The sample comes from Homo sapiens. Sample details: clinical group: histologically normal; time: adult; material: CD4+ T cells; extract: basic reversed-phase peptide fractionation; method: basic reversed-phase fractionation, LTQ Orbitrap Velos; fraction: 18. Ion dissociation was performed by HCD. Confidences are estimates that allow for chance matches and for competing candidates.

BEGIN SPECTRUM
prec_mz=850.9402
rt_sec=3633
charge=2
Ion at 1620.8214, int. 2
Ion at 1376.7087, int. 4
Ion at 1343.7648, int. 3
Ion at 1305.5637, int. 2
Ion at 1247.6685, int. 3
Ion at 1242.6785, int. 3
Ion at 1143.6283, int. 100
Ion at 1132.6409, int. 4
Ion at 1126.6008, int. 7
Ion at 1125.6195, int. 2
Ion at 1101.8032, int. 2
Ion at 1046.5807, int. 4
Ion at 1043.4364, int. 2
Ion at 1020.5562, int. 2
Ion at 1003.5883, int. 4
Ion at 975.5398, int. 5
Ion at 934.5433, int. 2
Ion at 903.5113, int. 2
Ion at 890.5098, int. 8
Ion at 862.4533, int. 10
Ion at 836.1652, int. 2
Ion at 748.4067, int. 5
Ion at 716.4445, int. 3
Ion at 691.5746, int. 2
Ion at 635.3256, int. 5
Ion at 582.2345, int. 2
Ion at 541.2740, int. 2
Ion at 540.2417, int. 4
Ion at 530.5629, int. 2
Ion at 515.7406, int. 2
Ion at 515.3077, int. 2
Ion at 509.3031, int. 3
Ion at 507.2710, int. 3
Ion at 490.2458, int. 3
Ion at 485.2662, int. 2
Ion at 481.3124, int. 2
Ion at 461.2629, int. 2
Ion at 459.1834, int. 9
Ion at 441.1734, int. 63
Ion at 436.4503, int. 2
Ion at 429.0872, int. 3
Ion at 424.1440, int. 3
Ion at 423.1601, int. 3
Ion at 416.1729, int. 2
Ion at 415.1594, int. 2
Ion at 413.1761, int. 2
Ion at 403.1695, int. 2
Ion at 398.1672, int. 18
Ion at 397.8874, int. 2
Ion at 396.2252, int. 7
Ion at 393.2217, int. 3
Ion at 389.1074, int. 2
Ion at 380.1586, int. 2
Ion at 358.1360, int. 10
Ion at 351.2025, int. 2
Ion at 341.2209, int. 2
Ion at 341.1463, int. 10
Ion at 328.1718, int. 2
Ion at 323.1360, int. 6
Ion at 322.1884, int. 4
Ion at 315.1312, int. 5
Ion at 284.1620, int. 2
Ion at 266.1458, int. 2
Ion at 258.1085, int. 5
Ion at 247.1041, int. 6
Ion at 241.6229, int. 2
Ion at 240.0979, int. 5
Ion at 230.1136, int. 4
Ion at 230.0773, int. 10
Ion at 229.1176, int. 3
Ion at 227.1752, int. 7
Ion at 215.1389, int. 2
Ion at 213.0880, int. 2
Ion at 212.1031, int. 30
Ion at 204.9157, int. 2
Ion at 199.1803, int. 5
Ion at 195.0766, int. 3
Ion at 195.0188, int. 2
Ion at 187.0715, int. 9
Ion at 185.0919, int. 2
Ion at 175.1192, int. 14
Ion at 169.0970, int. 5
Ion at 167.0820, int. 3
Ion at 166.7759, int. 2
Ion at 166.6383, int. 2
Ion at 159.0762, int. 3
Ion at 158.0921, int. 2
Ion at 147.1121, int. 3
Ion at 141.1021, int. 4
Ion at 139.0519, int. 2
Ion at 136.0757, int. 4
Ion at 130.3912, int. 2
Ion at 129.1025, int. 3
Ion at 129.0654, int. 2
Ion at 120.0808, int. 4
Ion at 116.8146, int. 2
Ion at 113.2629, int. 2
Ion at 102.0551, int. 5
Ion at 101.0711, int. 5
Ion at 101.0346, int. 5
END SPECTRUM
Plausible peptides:
- [Carbamyl]-GEQTVPALNLQNAFR 0.99
Modifications: carbamylation on the N-terminus; Molecular formula: C73H117N23O24; Theoretical neutral mass: 1699.8642 Da; Share of listed intensity explained: 61%; Bonds covered: 14 of 14; Protein: FACT complex subunit SPT16 (SUPT16H, Q9Y5B9); Residues: 609-623
Interpreted peaks:
101.0346 → b1+
101.0711 → Imm-Q
102.0551 → Imm-E
120.0808 → Imm-F
141.1021 → internal PA-CO
158.0921 → y1-NH3+
169.0970 → internal PA
175.1192 → y1+
212.1031 → internal QT-H2O
230.0773 → b2+
230.1136 → internal QT
240.0979 → internal EQ-H2O
258.1085 → internal EQ
322.1884 → y2+
341.2209 → internal LNL
358.1360 → b3+
393.2217 → y3+
396.2252 → internal PALN
441.1734 → b4-H2O+
459.1834 → b4+
490.2458 → y4-NH3+
507.2710 → y4+
540.2417 → b5-H2O+
635.3256 → y5+
748.4067 → y6+
862.4533 → y7+
975.5398 → y8+
1046.5807 → y9+
1126.6008 → y10-NH3+
1143.6283 → y10+